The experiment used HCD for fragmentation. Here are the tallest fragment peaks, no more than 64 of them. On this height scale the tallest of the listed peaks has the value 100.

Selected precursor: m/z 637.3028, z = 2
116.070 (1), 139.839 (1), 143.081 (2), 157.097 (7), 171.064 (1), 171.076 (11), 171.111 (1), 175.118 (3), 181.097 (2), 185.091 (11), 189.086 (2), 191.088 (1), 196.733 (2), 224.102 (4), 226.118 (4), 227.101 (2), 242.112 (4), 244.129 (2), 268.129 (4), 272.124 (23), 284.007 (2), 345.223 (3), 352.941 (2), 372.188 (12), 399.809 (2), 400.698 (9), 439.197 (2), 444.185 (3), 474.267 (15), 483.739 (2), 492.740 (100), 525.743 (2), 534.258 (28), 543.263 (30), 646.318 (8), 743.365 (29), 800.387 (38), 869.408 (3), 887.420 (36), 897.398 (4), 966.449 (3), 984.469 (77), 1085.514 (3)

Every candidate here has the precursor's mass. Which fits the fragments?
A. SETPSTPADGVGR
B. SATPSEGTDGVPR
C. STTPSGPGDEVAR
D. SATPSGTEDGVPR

Result: C, STTPSGPGDEVAR. Compare the matched b and y ions: 1 for A, 1 for B, 14 for C and 1 for D.

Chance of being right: 0.99
Interpreted peaks: {"y10^2+": 492.740, "y10": 984.469, "y8": 800.387, "y9": 887.420, "y11^2+": 543.263, "y7": 743.365, "y11-18^2+": 534.258, "b3-18": 272.124, "y4": 474.267, "y7^2+": 372.188, "b2-18": 171.076, "int. PS": 185.091, "y8^2+": 400.698, "y6": 646.318, "int. PS-28": 157.097, "int. PSG-18": 224.102, "int. PSG": 242.112, "y11": 1085.514, "y3": 345.223, "y1": 175.118, "y9-18": 869.408, "y10-18^2+": 483.739, "b2": 189.086, "int. VA": 171.111}